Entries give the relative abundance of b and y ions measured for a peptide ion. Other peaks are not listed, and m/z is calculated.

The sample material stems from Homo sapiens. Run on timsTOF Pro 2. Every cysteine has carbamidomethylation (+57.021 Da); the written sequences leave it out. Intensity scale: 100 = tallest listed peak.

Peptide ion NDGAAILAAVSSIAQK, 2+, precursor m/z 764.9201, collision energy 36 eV
230.077 18 b2
275.171 12 y2
287.099 17 b3
346.208 11 y3
358.136 51 b4
429.173 49 b5
459.293 6 y4
542.257 31 b6
546.325 18 y5
633.357 36 y6
655.341 29 b7
726.378 43 b8
732.425 79 y7
797.415 11 b9
803.462 64 y8
874.499 100 y9
896.484 25 b10
983.516 9 b11
987.583 76 y10
1100.667 19 y11
1171.704 23 y12
1183.632 5 b13
1242.742 5 y13
1254.669 9 b14
1299.763 4 y14

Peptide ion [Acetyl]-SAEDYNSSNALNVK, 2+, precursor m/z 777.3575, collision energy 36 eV
360.224 7 y3
473.308 100 y4
896.327 12 b8
1081.407 41 b10
1194.491 14 b11
1308.534 27 b12
1407.602 29 b13

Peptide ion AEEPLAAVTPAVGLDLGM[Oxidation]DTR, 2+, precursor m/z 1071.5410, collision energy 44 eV
427.182 85 b4
540.266 24 b5
595.250 49 y5
611.304 50 b6
682.341 97 b7
708.334 30 y6
781.409 32 b8
823.361 9 y7
882.457 100 b9
979.509 44 b10
993.467 41 y9
1050.547 50 b11
1092.535 20 y10
1149.615 45 b12
1163.573 50 y11
1260.625 59 y12
1361.673 32 y13
1460.741 26 y14
1531.778 43 y15
1602.816 9 y16